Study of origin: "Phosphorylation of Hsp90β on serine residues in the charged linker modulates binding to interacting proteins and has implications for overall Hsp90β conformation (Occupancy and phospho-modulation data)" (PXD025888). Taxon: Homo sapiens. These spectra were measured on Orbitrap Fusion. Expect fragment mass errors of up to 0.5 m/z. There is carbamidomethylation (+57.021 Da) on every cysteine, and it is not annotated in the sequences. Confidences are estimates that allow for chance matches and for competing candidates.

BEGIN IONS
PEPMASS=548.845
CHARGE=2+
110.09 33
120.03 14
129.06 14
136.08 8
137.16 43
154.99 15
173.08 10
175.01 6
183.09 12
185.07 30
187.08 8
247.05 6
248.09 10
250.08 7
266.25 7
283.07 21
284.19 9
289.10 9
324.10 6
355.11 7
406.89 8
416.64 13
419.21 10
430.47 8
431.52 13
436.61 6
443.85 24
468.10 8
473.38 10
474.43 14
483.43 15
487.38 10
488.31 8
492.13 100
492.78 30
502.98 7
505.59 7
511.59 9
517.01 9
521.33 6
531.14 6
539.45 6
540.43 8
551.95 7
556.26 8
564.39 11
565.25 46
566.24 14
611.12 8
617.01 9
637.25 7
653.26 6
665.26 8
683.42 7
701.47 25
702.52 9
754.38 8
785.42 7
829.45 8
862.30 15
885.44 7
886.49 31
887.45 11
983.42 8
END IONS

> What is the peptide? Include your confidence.
LPGQK(+8)PFK(+8)R(+10), 99%

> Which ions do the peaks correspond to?
185.07 is y1+, 468.10 is y3+, 565.25 is y4+, 283.07 is y4++, 701.47 is y5+, 829.45 is y6+, 886.49 is y7+, 443.85 is y7++, 983.42 is y8+, 492.13 is y8++, 683.42 is y5-H2O+, 250.08 is b3-H2O+, 183.09 is a2+, 120.03 is imm(F), 566.24 is y4+ iso1, 702.52 is y5+ iso1, 887.45 is y7+ iso1